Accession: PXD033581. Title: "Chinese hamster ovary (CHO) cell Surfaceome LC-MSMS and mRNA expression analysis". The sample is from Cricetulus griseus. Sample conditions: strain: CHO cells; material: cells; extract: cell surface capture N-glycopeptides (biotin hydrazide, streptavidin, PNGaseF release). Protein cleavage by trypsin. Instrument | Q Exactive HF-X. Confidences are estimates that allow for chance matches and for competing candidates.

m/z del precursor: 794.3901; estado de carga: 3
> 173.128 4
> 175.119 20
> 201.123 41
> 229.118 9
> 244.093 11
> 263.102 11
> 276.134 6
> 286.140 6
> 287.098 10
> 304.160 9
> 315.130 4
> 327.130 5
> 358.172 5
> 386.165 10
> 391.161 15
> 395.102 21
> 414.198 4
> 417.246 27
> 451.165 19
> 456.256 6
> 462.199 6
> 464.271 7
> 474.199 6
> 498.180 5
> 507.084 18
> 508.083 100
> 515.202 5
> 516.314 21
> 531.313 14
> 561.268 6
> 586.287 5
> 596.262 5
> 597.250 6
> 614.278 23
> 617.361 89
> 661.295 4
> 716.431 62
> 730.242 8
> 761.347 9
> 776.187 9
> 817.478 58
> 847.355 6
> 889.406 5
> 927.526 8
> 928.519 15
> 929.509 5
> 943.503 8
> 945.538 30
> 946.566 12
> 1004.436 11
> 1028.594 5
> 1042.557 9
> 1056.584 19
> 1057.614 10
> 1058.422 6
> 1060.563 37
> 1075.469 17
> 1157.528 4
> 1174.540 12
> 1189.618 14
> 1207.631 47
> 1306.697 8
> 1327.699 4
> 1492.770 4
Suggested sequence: DLN(+0.98)GNVFQDAVFN(+0.98)QTVTVIER
How sure: 90%
Lower-ranked matches: DLNGN(+0.98)VFQDAVFN(+0.98)QTVTVIER 5%
The site of the modification is ambiguous.
Chemical formula: C104H161N27O37
Precursor error: -2.6 ppm
What each peak is for the first candidate:
175.12 y1
201.12 a2
229.12 b2
244.09 internal QD
263.10 internal FN(+0.98)
276.13 internal FQ
286.14 internal LN(+0.98)G
287.10 internal N(+0.98)GN
304.16 y2
315.13 internal QDA
386.17 internal N(+0.98)GNV
391.16 internal FQD
414.20 internal QDAV
417.25 y3
462.20 internal FQDA
464.27 y8-H2O++
498.18 b5-NH3
516.31 y4
586.29 a6
596.26 b6-H2O
597.25 b6-NH3
614.28 b6
617.36 y5
716.43 y6
761.35 b7
817.48 y7
889.41 b8
927.53 y8-H2O
928.52 y8-NH3
945.54 y8
1004.44 b9
1042.56 y9-H2O
1060.56 y9
1075.47 b10
1174.54 b11
1189.62 y10-H2O
1207.63 y10
1306.70 y11
1492.77 y13